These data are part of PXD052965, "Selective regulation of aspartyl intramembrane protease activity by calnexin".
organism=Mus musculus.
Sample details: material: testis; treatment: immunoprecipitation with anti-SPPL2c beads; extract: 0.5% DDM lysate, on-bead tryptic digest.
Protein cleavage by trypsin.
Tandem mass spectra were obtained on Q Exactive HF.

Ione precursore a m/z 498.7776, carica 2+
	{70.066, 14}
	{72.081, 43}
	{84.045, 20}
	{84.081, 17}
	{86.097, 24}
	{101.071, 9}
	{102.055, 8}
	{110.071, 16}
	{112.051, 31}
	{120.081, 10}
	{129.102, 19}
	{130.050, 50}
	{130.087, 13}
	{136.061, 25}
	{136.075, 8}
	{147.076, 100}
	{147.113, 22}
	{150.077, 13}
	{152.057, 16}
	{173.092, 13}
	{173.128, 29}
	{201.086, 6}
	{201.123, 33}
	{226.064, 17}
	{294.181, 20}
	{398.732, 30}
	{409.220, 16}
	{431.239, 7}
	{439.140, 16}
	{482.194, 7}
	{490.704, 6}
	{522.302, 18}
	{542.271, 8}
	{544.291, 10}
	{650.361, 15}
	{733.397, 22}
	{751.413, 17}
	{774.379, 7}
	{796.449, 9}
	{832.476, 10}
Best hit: TVAHIQTVQ - 0.99
Modified residues: none
Monoisotopic mass: 995.5400 Da
Intensity explained: 55%
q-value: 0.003
Taxon: Mus musculus
Observed mass: 995.541 Da
Fragment matches:
	{70.066, 14} "unassigned"
	{72.081, 43} "imm V"
	{84.045, 20} "imm Q-NH3"
	{84.081, 17} "unassigned"
	{86.097, 24} "imm L/I"
	{101.071, 9} "imm Q"
	{102.055, 8} "unassigned"
	{110.071, 16} "imm H"
	{112.051, 31} "unassigned"
	{120.081, 10} "unassigned"
	{129.102, 19} "unassigned"
	{130.050, 50} "y1-NH3"
	{130.087, 13} "unassigned"
	{136.061, 25} "unassigned"
	{136.075, 8} "unassigned"
	{147.076, 100} "y1"
	{147.113, 22} "unassigned"
	{150.077, 13} "unassigned"
	{152.057, 16} "unassigned"
	{173.092, 13} "unassigned"
	{173.128, 29} "a2"
	{201.086, 6} "unassigned"
	{201.123, 33} "b2"
	{226.064, 17} "unassigned"
	{294.181, 20} "unassigned"
	{398.732, 30} "unassigned"
	{409.220, 16} "b4"
	{431.239, 7} "unassigned"
	{439.140, 16} "unassigned"
	{482.194, 7} "unassigned"
	{490.704, 6} "unassigned"
	{522.302, 18} "b5"
	{542.271, 8} "unassigned"
	{544.291, 10} "unassigned"
	{650.361, 15} "b6"
	{733.397, 22} "b7-H2O"
	{751.413, 17} "b7"
	{774.379, 7} "unassigned"
	{796.449, 9} "unassigned"
	{832.476, 10} "b8-H2O"